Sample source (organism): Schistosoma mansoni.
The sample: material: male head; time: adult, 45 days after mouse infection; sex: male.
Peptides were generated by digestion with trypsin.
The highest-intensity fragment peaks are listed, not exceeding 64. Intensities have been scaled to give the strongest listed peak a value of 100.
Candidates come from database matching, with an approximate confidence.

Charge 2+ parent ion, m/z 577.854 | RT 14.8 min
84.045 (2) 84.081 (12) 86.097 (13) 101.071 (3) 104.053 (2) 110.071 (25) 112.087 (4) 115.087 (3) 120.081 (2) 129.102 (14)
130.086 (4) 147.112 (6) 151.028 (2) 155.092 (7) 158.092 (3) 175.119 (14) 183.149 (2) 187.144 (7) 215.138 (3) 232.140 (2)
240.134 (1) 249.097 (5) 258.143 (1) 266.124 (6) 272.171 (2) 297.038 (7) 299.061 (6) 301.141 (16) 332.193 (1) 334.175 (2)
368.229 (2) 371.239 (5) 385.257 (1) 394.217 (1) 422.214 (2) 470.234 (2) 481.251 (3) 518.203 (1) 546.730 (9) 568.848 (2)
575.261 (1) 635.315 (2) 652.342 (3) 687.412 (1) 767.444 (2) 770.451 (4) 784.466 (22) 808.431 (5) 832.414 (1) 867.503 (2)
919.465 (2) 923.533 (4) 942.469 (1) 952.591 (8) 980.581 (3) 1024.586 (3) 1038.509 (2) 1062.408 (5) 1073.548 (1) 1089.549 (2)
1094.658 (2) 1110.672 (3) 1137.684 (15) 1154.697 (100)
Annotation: 1154.697 [p] | 784.466 [y(7)] | 175.119 [y(1)] | 86.097 [imm(L/I)] | 84.081 [imm(K-17)] | 952.591 [a(9)] | 187.144 [a(2)] | 371.239 [b(3)] | 770.451 [b(7)] | 923.533 [y(8)-17] | 112.087 [imm(R-17)] | 215.138 [b(2)] | 1024.586 [y(9)-17] | 980.581 [b(9)] | 158.092 [y(1)-17] | 767.444 [y(7)-17] | 368.229 [y(3)-17] | 568.848 [p-18^2] | 867.503 [b(8)] | 385.257 [y(3)] | 687.412 [y(6)]
ID: ITRPSSKPIR
Posterior probability: 99%
Mods: none | Theoretical neutral mass: 1153.6931 Da | Intensity explained: 54% | Backbone bonds with an ion: 6 of 9 | Measured neutral mass: 1153.693 Da